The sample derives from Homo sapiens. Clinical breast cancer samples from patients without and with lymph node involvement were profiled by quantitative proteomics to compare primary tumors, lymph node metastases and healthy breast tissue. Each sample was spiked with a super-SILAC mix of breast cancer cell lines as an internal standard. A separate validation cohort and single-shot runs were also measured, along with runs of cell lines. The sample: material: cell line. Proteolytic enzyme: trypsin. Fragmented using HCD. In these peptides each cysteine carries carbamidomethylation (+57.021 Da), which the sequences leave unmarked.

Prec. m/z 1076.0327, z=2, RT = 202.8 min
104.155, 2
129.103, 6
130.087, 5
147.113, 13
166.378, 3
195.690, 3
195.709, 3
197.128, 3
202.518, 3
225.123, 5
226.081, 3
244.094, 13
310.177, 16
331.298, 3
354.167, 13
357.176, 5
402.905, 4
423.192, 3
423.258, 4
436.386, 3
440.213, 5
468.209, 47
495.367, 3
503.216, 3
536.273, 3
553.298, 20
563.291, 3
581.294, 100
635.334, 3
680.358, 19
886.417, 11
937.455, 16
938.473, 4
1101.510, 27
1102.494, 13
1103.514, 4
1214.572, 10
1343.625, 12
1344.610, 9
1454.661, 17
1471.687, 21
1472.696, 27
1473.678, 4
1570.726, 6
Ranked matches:
1. [Gln->pyro-Glu]-QLENLVQELSQSNMMLYK: secure
Mods: cyclisation to pyroglutamate on the N-terminus
Molecular formula: C93H151N23O31S2
Error: +5.6 ppm
Matched intensity: 82%
Taxon: Homo sapiens
Precursor neutral mass: 2150.051 Da
Order not fixed by the main ion series: Q1-L2, S10-Q11, S12-M15
Ion assignments: y1 = 147.113 | y2 = 310.177 | y3 = 423.258 | y7 = 886.417 | y9 = 1101.510 | y11 = 1343.625 | y12 = 1471.687 | b2 = 225.123 | b3 = 354.167 | b4 = 468.209 | b5 = 581.294 | b6 = 680.358 | b8 = 937.455 | y1-H2O = 129.103 | y1-NH3 = 130.087 | y12-NH3 = 1454.661 | b5-H2O = 563.291 | a2 = 197.128 | a4 = 440.213 | a5 = 553.298 | int EN-H2O = 226.081 | int EN = 244.094 | int LEN = 357.176 | y12 13C = 1472.696